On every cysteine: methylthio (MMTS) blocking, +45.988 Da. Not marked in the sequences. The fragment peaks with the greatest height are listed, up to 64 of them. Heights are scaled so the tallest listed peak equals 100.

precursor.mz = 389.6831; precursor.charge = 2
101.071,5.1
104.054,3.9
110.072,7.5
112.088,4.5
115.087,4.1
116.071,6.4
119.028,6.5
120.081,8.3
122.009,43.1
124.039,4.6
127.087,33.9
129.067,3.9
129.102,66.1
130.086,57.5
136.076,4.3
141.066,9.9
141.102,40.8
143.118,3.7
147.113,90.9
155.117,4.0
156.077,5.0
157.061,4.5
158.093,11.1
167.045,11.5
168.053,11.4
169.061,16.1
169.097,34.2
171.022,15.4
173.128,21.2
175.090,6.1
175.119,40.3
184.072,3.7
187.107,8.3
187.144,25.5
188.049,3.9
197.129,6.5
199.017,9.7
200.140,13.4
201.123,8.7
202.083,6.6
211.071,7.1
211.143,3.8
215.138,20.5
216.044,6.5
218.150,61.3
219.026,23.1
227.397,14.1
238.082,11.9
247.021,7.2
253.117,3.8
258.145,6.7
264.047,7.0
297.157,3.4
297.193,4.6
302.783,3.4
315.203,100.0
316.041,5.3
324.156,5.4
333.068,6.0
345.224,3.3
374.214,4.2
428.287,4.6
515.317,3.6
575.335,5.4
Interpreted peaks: 122.009 -> a1; 129.102 -> y1-H2O; 130.086 -> y1-NH3; 147.113 -> y1; 200.140 -> y2-H2O; 201.123 -> y2-NH3; 218.150 -> y2; 247.021 -> b2-NH3; 264.047 -> b2; 297.193 -> y3-H2O; 315.203 -> y3; 333.068 -> b3-H2O; 428.287 -> y4; 515.317 -> y5
Suggested sequence: CNSLPAK
Estimated probability: 98%
Runners-up: none close
Modifications: only the fixed ones | Calculated monoisotopic mass: 777.3513 Da | Error: +0.4 ppm | Share of listed intensity explained: 48% | Bonds covered: 5 of 6 | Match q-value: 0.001 | Taxon: Homo sapiens | Observed mass: 777.352 Da

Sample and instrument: Taxonomy: Homo sapiens. Experimental condition: strain: HEK293T; material: whole-cell lysate; extract: none (whole-cell digest); pool: Control-PEROXO and HA-PEROXO cells combined, high pH fractionated. Cleaved with trypsin. The instrument was Q Exactive HF-X.